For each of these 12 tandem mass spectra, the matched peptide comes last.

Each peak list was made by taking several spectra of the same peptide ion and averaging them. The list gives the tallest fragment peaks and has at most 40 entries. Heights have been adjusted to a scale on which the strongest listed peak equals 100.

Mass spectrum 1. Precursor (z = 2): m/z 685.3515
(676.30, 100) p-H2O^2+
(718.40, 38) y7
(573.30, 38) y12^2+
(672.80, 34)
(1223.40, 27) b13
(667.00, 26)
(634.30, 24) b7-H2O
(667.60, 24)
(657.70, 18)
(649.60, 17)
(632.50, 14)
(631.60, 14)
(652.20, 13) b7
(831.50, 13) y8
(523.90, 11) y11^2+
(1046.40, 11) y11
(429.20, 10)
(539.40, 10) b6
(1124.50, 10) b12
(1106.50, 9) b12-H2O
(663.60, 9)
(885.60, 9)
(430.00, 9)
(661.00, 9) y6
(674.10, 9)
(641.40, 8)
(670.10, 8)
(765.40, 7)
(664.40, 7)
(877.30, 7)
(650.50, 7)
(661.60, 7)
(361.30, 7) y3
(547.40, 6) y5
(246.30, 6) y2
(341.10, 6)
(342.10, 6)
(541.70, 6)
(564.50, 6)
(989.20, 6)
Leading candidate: Q[Gln->pyro-Glu]IVGGTLGNDADVK [0.99]
Mods: cyclisation to pyroglutamate on Q1
Species: Schizosaccharomyces pombe

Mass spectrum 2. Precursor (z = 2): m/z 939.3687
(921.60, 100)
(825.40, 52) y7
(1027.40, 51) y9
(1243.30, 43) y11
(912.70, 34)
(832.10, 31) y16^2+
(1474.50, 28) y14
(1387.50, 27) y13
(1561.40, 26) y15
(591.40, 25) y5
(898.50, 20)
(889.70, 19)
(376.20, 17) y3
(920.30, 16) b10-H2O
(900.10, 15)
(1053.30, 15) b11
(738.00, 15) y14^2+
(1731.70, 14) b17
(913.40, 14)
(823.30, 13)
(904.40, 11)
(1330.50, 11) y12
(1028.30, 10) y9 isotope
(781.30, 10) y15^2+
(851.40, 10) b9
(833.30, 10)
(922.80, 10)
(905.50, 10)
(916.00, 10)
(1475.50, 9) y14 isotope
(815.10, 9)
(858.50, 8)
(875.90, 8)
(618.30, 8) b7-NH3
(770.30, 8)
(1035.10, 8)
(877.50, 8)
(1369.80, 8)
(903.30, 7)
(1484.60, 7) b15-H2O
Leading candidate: NTTSSGSSESDSM[Oxidation]SQNDK [0.99]
Mods: oxidation on M13
Species: Schizosaccharomyces pombe

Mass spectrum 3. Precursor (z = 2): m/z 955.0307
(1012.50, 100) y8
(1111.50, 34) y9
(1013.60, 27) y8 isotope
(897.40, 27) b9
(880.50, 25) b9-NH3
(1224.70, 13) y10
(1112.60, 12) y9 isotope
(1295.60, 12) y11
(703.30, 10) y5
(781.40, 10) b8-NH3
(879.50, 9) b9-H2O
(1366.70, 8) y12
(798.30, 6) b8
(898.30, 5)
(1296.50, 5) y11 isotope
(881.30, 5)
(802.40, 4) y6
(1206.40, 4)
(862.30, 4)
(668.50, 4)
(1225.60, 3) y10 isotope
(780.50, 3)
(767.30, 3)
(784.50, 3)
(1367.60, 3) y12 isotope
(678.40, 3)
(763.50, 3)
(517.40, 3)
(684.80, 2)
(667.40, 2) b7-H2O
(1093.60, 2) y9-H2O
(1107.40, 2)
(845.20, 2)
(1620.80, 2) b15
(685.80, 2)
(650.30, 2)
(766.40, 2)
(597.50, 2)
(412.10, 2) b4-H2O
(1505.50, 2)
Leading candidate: LSDNLAALVPIVWIDNR [0.99]
Mods: none
Species: Schizosaccharomyces pombe

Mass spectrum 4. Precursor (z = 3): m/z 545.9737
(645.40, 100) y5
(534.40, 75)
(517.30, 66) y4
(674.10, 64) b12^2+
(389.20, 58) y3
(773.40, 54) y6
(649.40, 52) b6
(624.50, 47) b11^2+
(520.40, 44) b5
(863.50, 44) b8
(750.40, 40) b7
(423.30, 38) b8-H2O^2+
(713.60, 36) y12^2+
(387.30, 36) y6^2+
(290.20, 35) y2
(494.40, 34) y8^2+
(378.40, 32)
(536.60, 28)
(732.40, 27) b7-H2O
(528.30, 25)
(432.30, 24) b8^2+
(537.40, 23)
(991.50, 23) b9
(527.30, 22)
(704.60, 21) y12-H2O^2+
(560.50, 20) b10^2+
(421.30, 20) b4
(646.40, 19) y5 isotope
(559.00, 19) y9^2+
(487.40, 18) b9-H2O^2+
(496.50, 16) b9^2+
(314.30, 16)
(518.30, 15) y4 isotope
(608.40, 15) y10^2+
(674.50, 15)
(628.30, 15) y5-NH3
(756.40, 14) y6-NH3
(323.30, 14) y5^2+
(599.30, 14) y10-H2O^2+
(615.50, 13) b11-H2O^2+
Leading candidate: LPPIVETLQQQVDR [0.99]
Mods: none
Species: Schizosaccharomyces pombe

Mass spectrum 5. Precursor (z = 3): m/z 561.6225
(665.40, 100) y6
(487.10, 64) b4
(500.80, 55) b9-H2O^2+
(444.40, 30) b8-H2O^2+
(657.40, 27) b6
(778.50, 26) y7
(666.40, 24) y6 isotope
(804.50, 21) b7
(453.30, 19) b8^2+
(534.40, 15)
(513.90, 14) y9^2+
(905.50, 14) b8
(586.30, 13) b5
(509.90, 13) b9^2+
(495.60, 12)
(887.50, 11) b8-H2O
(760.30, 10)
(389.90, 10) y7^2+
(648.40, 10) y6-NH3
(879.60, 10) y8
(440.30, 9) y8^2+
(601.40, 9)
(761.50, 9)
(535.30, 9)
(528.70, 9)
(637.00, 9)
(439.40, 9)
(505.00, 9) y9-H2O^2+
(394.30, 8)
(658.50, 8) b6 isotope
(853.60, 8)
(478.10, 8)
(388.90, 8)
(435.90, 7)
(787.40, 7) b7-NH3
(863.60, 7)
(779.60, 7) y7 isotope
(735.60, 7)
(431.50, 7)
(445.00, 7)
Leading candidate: NSREVAFTINGM[Oxidation]SLK [0.90]
Mods: oxidation on M12
Species: Schizosaccharomyces pombe

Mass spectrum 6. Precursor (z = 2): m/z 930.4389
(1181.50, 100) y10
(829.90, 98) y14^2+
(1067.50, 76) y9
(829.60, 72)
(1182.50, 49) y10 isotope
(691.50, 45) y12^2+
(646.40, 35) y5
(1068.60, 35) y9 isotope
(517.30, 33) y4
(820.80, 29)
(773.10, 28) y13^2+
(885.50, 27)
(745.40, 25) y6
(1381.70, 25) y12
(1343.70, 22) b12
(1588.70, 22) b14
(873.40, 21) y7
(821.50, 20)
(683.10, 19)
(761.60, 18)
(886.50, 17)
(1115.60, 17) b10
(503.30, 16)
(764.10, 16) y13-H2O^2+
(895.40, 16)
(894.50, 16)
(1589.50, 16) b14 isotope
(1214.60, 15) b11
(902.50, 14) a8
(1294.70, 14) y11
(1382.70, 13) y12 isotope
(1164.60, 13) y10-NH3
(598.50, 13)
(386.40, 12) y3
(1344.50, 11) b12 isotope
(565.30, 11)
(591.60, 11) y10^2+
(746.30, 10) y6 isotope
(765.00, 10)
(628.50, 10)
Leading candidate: SDLYSINHGQVEMNPR [0.99]
Mods: none
Species: Schizosaccharomyces pombe

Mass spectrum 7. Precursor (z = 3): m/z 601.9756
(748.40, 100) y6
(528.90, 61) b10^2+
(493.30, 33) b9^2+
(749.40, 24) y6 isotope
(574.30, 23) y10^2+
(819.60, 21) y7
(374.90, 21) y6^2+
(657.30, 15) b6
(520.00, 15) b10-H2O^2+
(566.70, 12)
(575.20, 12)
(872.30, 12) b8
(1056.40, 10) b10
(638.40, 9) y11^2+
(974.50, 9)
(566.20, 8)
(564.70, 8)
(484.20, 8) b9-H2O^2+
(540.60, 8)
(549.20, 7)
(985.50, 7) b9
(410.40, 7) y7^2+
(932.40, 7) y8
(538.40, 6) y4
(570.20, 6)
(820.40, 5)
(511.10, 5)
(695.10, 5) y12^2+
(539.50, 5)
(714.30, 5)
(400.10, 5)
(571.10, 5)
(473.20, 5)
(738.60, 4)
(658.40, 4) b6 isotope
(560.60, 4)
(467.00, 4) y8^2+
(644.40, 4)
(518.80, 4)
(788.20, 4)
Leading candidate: SAQELQSQLAPLFDEK [0.90]
Mods: none
Species: Schizosaccharomyces pombe

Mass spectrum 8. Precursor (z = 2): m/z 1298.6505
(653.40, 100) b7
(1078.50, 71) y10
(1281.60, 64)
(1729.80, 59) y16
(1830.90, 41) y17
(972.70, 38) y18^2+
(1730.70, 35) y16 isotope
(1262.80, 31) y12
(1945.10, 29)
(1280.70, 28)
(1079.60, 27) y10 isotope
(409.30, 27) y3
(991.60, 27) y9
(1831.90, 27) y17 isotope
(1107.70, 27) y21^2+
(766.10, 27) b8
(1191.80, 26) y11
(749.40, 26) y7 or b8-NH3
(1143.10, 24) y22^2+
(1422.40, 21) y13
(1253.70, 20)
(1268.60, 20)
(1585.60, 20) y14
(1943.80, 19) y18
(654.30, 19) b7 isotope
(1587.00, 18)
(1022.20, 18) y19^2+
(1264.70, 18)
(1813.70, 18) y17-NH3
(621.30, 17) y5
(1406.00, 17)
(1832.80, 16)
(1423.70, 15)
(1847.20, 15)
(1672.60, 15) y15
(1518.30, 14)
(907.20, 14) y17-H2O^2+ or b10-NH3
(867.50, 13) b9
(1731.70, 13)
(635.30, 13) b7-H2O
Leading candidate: Q[Gln->pyro-Glu]TVAGNVLTGSYC[Carbamidomethyl]ALSNQGALVHPR [0.99]
Mods: cyclisation to pyroglutamate on Q1 and carbamidomethylation on C13
Species: Schizosaccharomyces pombe

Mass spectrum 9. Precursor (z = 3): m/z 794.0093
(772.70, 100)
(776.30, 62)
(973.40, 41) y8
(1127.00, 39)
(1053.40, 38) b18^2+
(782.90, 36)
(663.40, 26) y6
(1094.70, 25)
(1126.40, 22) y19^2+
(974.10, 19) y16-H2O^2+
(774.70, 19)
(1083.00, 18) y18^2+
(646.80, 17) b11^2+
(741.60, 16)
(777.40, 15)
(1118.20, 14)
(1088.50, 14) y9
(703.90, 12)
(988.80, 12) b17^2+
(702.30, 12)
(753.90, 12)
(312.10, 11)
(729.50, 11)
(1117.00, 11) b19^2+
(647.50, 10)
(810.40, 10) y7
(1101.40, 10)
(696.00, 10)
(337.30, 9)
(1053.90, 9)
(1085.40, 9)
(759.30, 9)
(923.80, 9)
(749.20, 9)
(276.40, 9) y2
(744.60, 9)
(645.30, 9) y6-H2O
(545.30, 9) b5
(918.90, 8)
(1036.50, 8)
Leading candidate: KSAEELDKEM[Oxidation]DDYFGSNEKE [0.99]
Mods: oxidation on M10
Species: Schizosaccharomyces pombe

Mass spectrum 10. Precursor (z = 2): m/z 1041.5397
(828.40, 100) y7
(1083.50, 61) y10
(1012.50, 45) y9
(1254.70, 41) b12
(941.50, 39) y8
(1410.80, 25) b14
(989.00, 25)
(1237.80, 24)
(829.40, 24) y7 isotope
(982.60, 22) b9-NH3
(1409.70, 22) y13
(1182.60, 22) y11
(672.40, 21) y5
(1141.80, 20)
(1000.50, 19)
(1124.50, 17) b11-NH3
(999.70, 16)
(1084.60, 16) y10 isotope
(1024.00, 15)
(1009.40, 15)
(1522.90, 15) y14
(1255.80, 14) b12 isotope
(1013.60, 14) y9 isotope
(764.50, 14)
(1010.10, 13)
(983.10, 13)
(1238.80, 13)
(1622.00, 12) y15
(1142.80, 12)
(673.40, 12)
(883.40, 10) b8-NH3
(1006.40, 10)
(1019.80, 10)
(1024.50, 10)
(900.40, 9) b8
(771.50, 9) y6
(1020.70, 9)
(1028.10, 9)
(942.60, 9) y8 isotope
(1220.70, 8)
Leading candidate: M[Oxidation]NAQVLNLVAALGVM[Oxidation]QYSK [0.99]
Mods: oxidation on M1 and oxidation on M15
Species: Schizosaccharomyces pombe

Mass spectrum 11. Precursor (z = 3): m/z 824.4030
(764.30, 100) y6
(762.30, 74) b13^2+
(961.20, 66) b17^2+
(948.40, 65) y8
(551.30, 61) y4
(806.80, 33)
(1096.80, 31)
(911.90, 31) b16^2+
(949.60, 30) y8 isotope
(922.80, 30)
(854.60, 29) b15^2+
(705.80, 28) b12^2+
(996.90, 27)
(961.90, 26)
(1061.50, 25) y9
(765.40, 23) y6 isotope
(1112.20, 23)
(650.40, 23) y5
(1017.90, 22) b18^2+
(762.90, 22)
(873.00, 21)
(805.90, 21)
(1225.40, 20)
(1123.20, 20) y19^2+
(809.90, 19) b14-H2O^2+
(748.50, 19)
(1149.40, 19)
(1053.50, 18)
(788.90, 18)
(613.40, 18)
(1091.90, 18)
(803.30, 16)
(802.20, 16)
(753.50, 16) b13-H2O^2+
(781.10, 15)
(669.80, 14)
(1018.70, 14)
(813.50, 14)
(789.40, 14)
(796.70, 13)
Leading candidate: ILGKPYDEM[Oxidation]M[Oxidation]EAIIANVNFDR [0.99]
Mods: oxidation on M9 and oxidation on M10
Species: Schizosaccharomyces pombe

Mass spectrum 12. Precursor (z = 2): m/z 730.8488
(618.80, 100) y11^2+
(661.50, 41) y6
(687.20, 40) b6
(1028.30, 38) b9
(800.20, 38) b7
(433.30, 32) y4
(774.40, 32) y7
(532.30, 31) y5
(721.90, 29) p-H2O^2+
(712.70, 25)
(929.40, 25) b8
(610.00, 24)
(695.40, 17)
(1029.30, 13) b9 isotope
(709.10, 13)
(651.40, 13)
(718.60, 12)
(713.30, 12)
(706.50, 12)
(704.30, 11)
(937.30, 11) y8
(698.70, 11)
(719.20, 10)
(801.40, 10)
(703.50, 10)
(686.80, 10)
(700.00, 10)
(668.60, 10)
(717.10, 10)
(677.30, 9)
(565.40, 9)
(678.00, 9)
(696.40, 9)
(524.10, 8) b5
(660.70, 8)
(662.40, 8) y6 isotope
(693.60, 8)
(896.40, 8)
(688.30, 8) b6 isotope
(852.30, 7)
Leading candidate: Q[Gln->pyro-Glu]LPSDYLEVNDGK [0.99]
Mods: cyclisation to pyroglutamate on Q1
Species: Schizosaccharomyces pombe

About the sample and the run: organism=Schizosaccharomyces pombe. Fragmentation by CID. Fragment masses are of low resolution, good to about 0.5 m/z.